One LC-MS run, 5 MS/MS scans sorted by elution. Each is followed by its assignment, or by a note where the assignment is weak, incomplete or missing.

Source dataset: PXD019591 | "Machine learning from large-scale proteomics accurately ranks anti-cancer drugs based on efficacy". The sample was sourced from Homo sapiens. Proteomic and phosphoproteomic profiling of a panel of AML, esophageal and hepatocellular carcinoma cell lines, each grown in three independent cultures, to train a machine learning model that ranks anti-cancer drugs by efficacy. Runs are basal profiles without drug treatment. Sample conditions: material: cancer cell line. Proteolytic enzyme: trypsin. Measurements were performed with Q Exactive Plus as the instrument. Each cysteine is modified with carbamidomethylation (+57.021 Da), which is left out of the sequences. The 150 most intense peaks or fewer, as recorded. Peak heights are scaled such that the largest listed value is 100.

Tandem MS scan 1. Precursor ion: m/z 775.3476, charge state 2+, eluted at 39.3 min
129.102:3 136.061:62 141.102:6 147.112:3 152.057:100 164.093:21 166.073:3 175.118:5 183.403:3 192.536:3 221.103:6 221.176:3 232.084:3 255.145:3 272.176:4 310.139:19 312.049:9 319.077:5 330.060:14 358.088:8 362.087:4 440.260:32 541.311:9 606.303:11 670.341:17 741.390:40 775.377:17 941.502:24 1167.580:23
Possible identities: {"SNT(+79.97)PESIAETPPAR": "60%", "S(+79.97)NTPESIAETPPAR": "35%"}
Precursor neutral mass: 1548.681 Da
Fragment matches (best match): 175.118 -> y1; 440.260 -> y4; 541.311 -> y5; 670.341 -> y6; 741.390 -> y7; 941.502 -> y9; 1167.580 -> y11

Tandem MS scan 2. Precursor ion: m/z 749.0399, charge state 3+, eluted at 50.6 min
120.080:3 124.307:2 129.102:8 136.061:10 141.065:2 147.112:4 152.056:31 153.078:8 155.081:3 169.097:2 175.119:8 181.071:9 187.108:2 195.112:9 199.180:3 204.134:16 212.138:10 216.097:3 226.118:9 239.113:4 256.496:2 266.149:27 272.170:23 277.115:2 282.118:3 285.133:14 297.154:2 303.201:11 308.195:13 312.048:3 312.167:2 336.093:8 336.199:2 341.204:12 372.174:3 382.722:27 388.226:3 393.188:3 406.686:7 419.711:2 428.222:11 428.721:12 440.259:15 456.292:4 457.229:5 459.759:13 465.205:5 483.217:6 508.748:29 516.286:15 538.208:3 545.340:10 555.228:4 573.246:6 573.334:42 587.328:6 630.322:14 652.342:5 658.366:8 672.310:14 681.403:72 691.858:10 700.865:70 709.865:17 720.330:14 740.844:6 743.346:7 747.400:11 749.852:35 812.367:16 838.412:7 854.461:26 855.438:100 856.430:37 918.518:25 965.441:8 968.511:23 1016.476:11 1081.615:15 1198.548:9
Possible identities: {"SSPPAPPLPPGSGSPGT(+79.97)PQALPR": "90%"}
Calculated monoisotopic mass: 2244.0940 Da | Precursor mass error: +1.7 ppm | Bond coverage: 6 of 22 | Precursor neutral mass: 2244.098 Da | Order not fixed by the main ion series: S1-L8, P9-S14, P15-T17, P18-Q19, A20-L21
Fragment matches: 175.119 -> y1; 272.170 -> y2; 456.292 -> y4; 681.403 -> y6; 341.204 -> y6^2; 508.748 -> y9^2; 747.400 -> b8; 382.722 -> y7-H3PO4^2; 918.518 -> y9-H3PO4; 459.759 -> y9-H3PO4^2; 652.342 -> y14-H3PO4^2; 700.865 -> y15-H3PO4^2; 740.844 -> y15-H2O^2; 854.461 -> y18-H3PO4^2; 266.149 -> int(PPA); 297.154 -> int(PQA); 308.195 -> int(PPL); 336.093 -> int(PGT(+79.97)); 483.217 -> int(PPGSGS); 573.334 -> int(PPAPPL)

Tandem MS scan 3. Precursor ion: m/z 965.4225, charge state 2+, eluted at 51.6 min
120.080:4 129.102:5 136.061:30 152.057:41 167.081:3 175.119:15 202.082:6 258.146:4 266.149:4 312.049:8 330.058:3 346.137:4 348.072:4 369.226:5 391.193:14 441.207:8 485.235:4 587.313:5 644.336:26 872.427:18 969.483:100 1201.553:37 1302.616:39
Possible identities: {"SNSGLATYS(+79.97)PPMGPVSER": "98%"}
Calculated monoisotopic mass: 1928.8339 Da | Precursor mass error: -1.8 ppm | Bond coverage: 8 of 17 | Precursor neutral mass: 1928.830 Da | Order not fixed by the main ion series: S1-N2, S3-G4, L5-S9, P11-M12, P14-V15, S16-E17
Fragment matches: 175.119 -> y1; 391.193 -> y3; 587.313 -> y5; 644.336 -> y6; 872.427 -> y8; 969.483 -> y9; 202.082 -> b2; 346.137 -> b4; 1302.616 -> y12-H3PO4; 441.207 -> b5-H2O; 258.146 -> int(SGL)

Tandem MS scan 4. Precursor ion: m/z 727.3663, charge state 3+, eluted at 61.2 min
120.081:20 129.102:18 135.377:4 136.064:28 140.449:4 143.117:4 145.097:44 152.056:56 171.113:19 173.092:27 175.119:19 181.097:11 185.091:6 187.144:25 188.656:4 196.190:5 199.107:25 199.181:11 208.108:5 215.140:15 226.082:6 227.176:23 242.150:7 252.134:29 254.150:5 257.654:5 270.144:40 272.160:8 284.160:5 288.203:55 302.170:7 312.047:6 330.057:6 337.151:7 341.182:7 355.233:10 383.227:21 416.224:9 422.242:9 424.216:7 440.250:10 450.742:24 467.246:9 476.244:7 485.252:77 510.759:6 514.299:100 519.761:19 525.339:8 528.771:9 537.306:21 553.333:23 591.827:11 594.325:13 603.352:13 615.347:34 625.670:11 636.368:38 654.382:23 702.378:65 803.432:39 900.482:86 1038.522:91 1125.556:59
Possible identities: {"TAPTALGITLSSS(+79.97)PTSTPELR": "65%", "TAPTALGITLS(+79.97)SSPTSTPELR": "15%", "TAPTALGITLSS(+79.97)SPTSTPELR": "10%"}
Precursor neutral mass: 2179.077 Da
Fragment matches (best match): 175.119 -> y1; 288.203 -> y2; 514.299 -> y4; 257.654 -> y4^2; 615.347 -> y5; 702.378 -> y6; 803.432 -> y7; 900.482 -> y8; 450.742 -> y8^2; 173.092 -> b2; 270.144 -> b3; 485.252 -> y9-H3PO4^2; 528.771 -> y10-H3PO4^2; 252.134 -> b3-H2O; 424.216 -> b5-H2O; 537.306 -> b6-H2O; 594.325 -> b7-H2O; 145.097 -> a2; 242.150 -> a3; 143.117 -> int(LG-CO); 171.113 -> int(LG); 181.097 -> int(PT-H2O); 187.144 -> int(IT-CO); 199.107 -> int(PT); 215.140 -> int(IT); 254.150 -> int(GIT-H2O); 272.160 -> int(GIT); 284.160 -> int(TLS-H2O); 302.170 -> int(TLS); 341.182 -> int(APTA); 355.233 -> int(ALGI); 383.227 -> int(PTAL); 440.250 -> int(PTALG); 553.333 -> int(PTALGI)

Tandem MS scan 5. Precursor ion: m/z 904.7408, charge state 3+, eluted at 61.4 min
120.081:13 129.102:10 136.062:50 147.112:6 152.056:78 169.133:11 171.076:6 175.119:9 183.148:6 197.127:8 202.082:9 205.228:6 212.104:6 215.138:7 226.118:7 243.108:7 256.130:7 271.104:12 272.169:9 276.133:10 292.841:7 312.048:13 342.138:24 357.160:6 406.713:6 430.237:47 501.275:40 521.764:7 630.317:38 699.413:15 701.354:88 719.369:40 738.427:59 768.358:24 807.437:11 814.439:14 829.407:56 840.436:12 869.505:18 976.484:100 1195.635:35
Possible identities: {"SNS(+79.97)APLIHGLSDTS(+79.97)PVFQAEAPSAR": "30%", "S(+79.97)NSAPLIHGLSDTS(+79.97)PVFQAEAPSAR": "10%", "SNS(+79.97)APLIHGLSDT(+79.97)SPVFQAEAPSAR": "10%", "SNSAPLIHGLS(+79.97)DTS(+79.97)PVFQAEAPSAR": "10%"}
Precursor neutral mass: 2711.201 Da
Fragment matches (best match): 175.119 -> y1; 430.237 -> y4; 501.275 -> y5; 630.317 -> y6; 701.354 -> y7; 829.407 -> y8; 976.484 -> y9; 202.082 -> b2; 271.104 -> b3-H3PO4; 342.138 -> b4-H3PO4; 169.133 -> int(PV-CO); 197.127 -> int(PV); 256.130 -> int(APS); 276.133 -> int(FQ); 120.081 -> imm(F)